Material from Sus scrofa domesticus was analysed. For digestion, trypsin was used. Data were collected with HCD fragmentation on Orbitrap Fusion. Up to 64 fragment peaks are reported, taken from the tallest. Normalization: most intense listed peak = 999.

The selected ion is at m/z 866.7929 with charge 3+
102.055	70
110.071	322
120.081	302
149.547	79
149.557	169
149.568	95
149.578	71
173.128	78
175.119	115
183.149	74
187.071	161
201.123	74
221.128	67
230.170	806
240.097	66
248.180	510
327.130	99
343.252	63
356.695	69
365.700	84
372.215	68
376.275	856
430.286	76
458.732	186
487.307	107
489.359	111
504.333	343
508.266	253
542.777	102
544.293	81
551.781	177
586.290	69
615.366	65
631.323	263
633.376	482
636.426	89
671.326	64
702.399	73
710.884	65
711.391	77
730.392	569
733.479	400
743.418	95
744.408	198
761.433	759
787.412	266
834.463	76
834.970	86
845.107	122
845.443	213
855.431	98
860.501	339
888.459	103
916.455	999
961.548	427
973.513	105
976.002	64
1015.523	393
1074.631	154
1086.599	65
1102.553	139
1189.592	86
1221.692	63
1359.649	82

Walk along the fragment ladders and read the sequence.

A neutral mass of 2597.357 Da follows from the precursor at m/z 866.7929 with charge 3+.

The y ions, taken from the C-terminus, build up from water plus a proton (19.018):
y1 376.275: +357.257 = K(+229.16)
y2 504.333: +128.058 = Q
y3 633.376: +129.043 = E
y4 761.433: +128.057 = Q
y5 860.501: +99.068 = V
y6 961.548: +101.047 = T
y7 1074.631: +113.083 = L/I
y8 1221.692: +147.061 = F
From the last y ion up to MH+: 1376.67 = a stretch of undetermined residues

b series, reading in from the N-terminus, initial value a proton (1.007):
b? 544.293: +543.286 = a gap that may be Q + W, after taking off the terminal +229.16 (this step gives no order)
b? 631.323: +87.030 = S
b? 730.392: +99.069 = V
b? 787.412: +57.020 = G
b? 916.455: +129.043 = E
b? 1015.523: +99.068 = V
b? 1102.553: +87.030 = S
b? 1189.592: +87.039 = S

b 1189.592 plus y 1221.692 differs from the neutral mass plus two protons by 188.09 = a gap that may be S + T (this step gives no order)

From these steps alone: [gap 543.286]SVGEVSS[gap 188.09]FLTVQEQK[+229.1629]. L = Leu or Ile.

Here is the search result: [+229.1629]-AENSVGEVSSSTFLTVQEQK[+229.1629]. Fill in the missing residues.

[+229.1629]-AEN accounts for the 543.286 gap (calc. 543.286).
ST accounts for the 188.09 gap (calc. 188.080).
The whole peptide comes to 2597.359 Da, against 2597.357 measured.

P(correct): 99%
Annotation: 916.455 is b7, 376.275 is y1, 230.170 is whole tag, 761.433 is y4, 730.392 is b5, 633.376 is y3, 961.548 is y6, 1015.523 is b8, 504.333 is y2, 860.501 is y5, 120.081 is imm F, 787.412 is b6, 631.323 is b4, 744.408 is y4-NH3, 187.071 is int GE, 1074.631 is y7, 1102.553 is b9, 487.307 is y2-NH3, 888.459 is a7, 743.418 is y4-H2O, 1189.592 is b10, 1359.649 is b12-H2O, 544.293 is b3, 173.128 is int TV-CO, 201.123 is int TV, 702.399 is a5, 102.055 is imm E, 372.215 is y4-H2O^2+, 615.366 is y3-H2O, 1221.692 is y8